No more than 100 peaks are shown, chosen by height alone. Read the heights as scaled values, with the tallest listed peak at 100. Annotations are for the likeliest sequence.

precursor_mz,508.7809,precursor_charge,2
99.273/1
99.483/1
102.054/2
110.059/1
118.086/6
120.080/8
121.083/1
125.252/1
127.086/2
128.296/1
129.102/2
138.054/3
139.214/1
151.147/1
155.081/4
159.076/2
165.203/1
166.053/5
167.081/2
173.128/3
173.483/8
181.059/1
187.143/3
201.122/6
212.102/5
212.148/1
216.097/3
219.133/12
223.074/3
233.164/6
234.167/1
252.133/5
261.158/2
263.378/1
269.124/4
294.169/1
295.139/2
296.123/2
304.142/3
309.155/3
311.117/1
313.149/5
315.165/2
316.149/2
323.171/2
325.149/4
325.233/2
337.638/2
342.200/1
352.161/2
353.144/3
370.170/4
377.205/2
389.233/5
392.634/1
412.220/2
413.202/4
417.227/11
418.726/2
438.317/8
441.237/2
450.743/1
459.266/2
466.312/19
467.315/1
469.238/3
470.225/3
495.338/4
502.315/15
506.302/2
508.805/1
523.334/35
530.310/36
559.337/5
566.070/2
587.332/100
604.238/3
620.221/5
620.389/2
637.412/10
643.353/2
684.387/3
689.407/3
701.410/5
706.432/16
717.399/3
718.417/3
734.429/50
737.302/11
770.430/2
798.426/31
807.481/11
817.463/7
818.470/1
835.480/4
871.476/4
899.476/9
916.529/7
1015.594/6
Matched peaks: y1 +V 118.086; y2 +T 219.133; b2 +RM[+15.9949] 304.142; b3 +L 417.227; b4 +L 530.310; b5 +G 587.332; b5²⁺ 294.169; b6 +P 684.387; b7 +N 798.426; b8 +T 899.476; y2-H2O 201.122; y3-H2O 315.165; y3-NH3 316.149; y4-H2O 412.220; y4-NH3 413.202; y5-H2O 469.238; y5-NH3 470.225; b4-CH4SO 466.312; b5-CH4SO 523.334; b6-CH4SO 620.389; b7-CH4SO 734.429; b8-CH4SO 835.480; b8-H2O²⁺ 441.237; a3 389.233; a4 502.315; a5 559.337; a7 770.430; a8 871.476; internal-GP-CO 127.086; internal-GP 155.081; internal-PN 212.102; internal-NT 216.097; internal-GPN 269.124; internal-PNT-H2O 295.139; internal-PNT 313.149; internal-GPNT 370.170; b4-CH4SO iso1 467.315
First choice: RM[+15.9949]LLGPNTV
Certainty: 99%
Formula: C43H77N13O13S
Mass error: -1.2 ppm
Share of listed intensity explained: 67%
Backbone bonds with an ion: 7 of 8
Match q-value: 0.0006
From protein: Cytochrome P450 26B1 (CYP26B1, Q9NR63)
Position in protein: 122-130
Taxon: Homo sapiens
Measured neutral mass: 1015.547 Da
Residues the ladder does not order: R1-M2

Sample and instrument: The sample derives from Homo sapiens. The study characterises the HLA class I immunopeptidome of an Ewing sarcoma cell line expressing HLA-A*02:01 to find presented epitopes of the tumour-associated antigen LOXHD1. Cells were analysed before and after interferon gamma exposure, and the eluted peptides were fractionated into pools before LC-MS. The sample: run type: fraction series; strain: SK-N-MC expressing HLA-A*02:01; material: cells; health: Ewing sarcoma; treatment: untreated; extract: HLA class I peptides (bb7.2 immunoprecipitation); fraction: 10. Measurement was carried out with no protease digestion. The measurements were made on Orbitrap Fusion.